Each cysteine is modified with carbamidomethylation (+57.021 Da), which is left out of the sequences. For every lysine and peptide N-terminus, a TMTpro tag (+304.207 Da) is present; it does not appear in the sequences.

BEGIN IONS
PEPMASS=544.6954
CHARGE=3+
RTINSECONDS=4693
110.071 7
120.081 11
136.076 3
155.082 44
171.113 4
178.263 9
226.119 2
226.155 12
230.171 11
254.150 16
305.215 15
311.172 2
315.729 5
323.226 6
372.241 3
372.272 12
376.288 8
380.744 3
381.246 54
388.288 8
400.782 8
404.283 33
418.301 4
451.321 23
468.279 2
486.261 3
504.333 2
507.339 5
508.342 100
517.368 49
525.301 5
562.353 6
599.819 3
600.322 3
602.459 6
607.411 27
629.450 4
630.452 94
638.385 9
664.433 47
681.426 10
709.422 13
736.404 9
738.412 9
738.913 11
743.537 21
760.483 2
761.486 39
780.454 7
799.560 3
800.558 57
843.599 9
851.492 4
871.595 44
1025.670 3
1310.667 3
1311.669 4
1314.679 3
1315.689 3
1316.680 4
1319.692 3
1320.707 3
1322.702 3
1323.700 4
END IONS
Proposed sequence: VLLLGAPGVGK (confidence 99%)
Molecular formula: C64[13C]14H136N14[15N]4O18
Error: +0.8 ppm
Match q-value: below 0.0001
Precursor neutral mass: 1631.064 Da
Ions assigned:
451.32	y1
508.34	y2
607.41	y3
664.43	y4
761.49	y5
381.25	y5++
404.28	b1
517.37	b2
630.45	b3
743.54	b4
800.56	b5
871.60	b6
1025.67	b8
376.29	a1
602.46	a3
843.60	a6
155.08	int PG
171.11	int LG
226.12	int GAP
254.15	int PGV
311.17	int PGVG
305.22	whole tag

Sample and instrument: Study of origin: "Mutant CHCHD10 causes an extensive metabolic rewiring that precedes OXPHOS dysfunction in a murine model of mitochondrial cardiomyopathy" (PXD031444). Species sampled: Mus musculus. The sample: material: heart. The protease used was trypsin. Run on Orbitrap Fusion Lumos, fragmented with HCD.